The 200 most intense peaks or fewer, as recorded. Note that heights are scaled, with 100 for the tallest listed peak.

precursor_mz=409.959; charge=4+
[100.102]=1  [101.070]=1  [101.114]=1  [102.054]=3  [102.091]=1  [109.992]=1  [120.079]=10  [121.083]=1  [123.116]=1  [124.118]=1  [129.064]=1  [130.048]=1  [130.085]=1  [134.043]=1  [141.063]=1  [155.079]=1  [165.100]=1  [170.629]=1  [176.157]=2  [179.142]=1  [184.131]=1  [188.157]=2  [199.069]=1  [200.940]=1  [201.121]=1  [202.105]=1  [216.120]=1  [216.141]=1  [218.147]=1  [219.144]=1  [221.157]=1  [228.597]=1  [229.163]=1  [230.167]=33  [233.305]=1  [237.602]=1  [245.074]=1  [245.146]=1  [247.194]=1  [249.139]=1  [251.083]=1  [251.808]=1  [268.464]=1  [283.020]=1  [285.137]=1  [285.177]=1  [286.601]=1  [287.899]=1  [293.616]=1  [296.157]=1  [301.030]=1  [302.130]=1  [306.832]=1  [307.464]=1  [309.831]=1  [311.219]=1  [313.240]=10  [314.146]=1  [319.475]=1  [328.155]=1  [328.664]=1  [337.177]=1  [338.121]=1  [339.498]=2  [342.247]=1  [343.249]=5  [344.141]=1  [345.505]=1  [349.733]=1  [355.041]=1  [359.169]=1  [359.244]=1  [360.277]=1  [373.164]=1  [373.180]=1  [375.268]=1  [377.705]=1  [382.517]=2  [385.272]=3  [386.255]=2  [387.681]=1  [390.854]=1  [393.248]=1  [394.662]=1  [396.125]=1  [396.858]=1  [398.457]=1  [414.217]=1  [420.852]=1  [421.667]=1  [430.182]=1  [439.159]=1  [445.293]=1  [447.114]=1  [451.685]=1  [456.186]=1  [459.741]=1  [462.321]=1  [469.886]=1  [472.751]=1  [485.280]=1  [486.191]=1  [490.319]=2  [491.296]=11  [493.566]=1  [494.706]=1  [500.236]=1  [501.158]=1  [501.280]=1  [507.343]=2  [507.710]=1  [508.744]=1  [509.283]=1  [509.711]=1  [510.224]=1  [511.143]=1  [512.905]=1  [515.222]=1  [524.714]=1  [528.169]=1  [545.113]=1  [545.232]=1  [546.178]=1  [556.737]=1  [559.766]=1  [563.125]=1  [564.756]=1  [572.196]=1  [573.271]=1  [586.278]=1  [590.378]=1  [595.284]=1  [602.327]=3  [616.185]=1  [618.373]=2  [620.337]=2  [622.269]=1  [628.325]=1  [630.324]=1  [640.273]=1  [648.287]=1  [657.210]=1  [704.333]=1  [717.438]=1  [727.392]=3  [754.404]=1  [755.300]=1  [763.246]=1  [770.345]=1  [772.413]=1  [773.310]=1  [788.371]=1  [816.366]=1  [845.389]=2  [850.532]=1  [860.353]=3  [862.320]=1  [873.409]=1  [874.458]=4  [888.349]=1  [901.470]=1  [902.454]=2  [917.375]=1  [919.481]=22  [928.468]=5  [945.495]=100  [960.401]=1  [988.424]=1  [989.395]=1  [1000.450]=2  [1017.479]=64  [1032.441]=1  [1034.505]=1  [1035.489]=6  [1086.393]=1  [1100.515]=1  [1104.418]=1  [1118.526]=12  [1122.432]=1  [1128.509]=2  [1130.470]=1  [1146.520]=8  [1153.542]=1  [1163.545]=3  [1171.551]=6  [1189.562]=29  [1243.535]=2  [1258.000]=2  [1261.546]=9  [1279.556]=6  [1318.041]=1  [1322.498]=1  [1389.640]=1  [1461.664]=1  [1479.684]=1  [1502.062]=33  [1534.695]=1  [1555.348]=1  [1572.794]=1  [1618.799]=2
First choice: (tmt)-IFQVFDEDK(tmt) and a calcium ion in place of two protons (+37.947 Da), position not fixed by the fragments 90%
Protein: Uncharacterized protein (NEMVEDRAFT_v1g243450, A7S7W7); Species: Nematostella vectensis
Marked peaks: imm Q 101.070 | imm E 102.054 | imm F 120.079 | imm F isotope 121.083 | cleaved tag 230.167 | b1 343.249 | y1-NH3 359.244 | y5-H2O^2+ 451.685 | a2 462.321 | b2 490.319 | y2 491.296 | y6^2+ 510.224 | QVFD(ca) internal 528.169 | FD(ca)ED internal 545.113 | a3 590.378 | y3-H2O 602.327 | b3 618.373 | y3 620.337 | b4 717.438 | y4-H2O 755.300 | y4 773.310 | b6-NH3 1000.450 | b6 1017.479 | a7 1118.526 | b7-H2O 1128.509 | y7-NH3 1130.470 | b7 1146.520 | b8-H2O 1243.535 | b8 1261.546

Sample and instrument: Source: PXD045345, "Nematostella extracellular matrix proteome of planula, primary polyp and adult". Origin (species): Nematostella vectensis. Enzymatic digestion was performed using trypsin. MS used: Q Exactive.